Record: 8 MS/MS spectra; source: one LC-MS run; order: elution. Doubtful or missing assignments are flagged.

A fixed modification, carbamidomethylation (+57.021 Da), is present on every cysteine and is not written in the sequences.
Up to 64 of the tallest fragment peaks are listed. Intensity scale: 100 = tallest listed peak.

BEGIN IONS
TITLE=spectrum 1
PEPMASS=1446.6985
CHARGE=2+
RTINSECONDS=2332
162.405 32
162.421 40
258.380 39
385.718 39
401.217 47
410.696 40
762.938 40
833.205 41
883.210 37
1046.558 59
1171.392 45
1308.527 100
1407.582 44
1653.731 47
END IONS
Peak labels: 401.217 y3 +PER; 1308.527 y11; 1407.582 y12 +V; 1653.731 y14 +FV
Possible sequences:
* VLISAPATNVDGTFVVGVNDDEYDPER - 60%

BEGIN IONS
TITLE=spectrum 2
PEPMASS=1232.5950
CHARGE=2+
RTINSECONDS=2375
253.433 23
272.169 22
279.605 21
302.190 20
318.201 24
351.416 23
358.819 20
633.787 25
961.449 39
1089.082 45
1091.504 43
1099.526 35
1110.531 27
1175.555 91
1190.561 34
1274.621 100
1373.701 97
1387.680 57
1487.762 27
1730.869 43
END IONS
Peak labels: 272.169 y2 +PR; 961.449 y9; 1175.555 y11 +DV; 1274.621 y12 +V; 1373.701 y13 +V; 1091.504 b10; 1190.561 b11 +V
Possible sequences:
* VGQATDYDQIVVDVETDGSLSPR - 60%

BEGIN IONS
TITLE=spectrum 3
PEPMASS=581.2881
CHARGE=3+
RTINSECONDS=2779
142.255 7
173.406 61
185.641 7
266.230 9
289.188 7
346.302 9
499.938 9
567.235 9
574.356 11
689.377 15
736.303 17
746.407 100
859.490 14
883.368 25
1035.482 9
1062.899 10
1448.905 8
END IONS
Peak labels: 289.188 y3 +AAK; 574.356 y6 +TAI; 689.377 y7 +D; 746.407 y8 +G; 859.490 y9 +L; 736.303 b7; 883.368 b8 +F
Possible sequences:
* SAAM[+15.9949]MLDFLGDTAIAAK - 45%
* SAAMM[+15.9949]LDFLGDTAIAAK - 40%
Localization is not certain.

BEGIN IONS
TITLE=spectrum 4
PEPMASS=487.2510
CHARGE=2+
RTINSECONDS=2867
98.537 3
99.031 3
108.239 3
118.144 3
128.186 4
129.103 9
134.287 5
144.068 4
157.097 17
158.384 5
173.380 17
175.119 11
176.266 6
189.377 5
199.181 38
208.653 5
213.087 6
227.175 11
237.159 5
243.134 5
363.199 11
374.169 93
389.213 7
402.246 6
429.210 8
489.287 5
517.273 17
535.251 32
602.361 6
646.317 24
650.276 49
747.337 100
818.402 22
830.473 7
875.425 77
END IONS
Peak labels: 175.119 y1 +R; 363.199 y3 +ST; 535.251 y5 +GD; 650.276 y6 +D; 747.337 y7 +P; 374.169 y7++; 227.175 b2 +LI; 199.181 a2; 213.087 internal PD
Possible sequences:
* LIPDGDSTR - 98%
Apparently also in the isolation window: VGATEDNLR (2+), giving 157.097 b2; 402.246 y3; 517.273 y4; 646.317 y5; 818.402 y7; 875.425 y8

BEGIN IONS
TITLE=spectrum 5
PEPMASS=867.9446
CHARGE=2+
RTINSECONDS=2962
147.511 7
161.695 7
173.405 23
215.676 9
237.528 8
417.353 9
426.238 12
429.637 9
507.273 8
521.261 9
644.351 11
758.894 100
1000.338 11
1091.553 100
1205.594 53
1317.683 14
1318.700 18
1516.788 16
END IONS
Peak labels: 1091.553 y9; 1205.594 y10 +N; 1318.700 y11 +L; 1516.788 y13 +PT; 758.894 y13++; 644.351 b6; 426.238 internal PTLN
Possible sequences:
* FAPTLNPINYSQVDR - 90%

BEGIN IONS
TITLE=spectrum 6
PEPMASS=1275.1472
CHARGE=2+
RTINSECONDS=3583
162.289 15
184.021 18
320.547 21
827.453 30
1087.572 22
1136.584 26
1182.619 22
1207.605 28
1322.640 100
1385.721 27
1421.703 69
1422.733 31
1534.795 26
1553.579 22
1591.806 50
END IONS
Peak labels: 1136.584 y10; 1207.605 y11 +A; 1322.640 y12 +D; 1421.703 y13 +V; 1534.795 y14 +L; 1591.806 y15 +G; 827.453 b8
Possible sequences:
* ALLLTGEEMGLVDANSTVVQDAFR - 90%

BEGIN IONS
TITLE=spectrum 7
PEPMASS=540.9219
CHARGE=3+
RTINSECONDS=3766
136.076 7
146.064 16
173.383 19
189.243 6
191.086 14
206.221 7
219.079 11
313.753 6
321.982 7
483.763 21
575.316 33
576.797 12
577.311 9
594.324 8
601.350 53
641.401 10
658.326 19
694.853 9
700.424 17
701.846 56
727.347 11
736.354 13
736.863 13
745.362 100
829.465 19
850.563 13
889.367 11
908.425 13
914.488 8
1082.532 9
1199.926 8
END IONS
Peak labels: 601.350 y5; 700.424 y6 +V; 829.465 y7 +E; 483.763 y8++ +H; 576.797 y10++ +AD; 658.326 y11++ +Y; 701.846 y12++ +S; 745.362 y13++ +S; 219.079 b2 +MS; 736.354 y13-H2O++; 191.086 a2; 136.076 Imm-Y; 736.863 y13-H2O++ 13C
Possible sequences:
* MSSYADHEVPVMVR - 99%

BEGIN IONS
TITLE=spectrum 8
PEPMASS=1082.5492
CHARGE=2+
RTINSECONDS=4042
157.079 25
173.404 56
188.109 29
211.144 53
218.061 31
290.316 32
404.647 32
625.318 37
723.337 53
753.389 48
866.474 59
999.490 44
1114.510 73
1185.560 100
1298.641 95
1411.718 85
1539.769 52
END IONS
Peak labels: 723.337 y6; 999.490 y8 +YL; 1114.510 y9 +D; 1185.560 y10 +A; 1298.641 y11 +L; 1411.718 y12 +I; 1539.769 y13 +Q; 211.144 b2 +LP; 625.318 b6; 753.389 b7 +Q; 866.474 b8 +I
Possible sequences:
* LPVDAEQILADYLGEYAQR - 90%

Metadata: The sample analysed here came from Ferrimicrobium acidiphilum DSM 19497. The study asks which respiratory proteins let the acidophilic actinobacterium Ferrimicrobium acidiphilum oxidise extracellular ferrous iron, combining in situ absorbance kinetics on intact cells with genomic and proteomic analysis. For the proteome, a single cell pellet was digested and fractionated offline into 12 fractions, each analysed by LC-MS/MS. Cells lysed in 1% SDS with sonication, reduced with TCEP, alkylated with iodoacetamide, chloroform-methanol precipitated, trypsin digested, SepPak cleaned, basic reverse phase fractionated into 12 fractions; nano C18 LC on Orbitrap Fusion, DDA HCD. The sample: strain: DSM 19497; material: cells. Cleaved with trypsin. Setup: Orbitrap Fusion, HCD.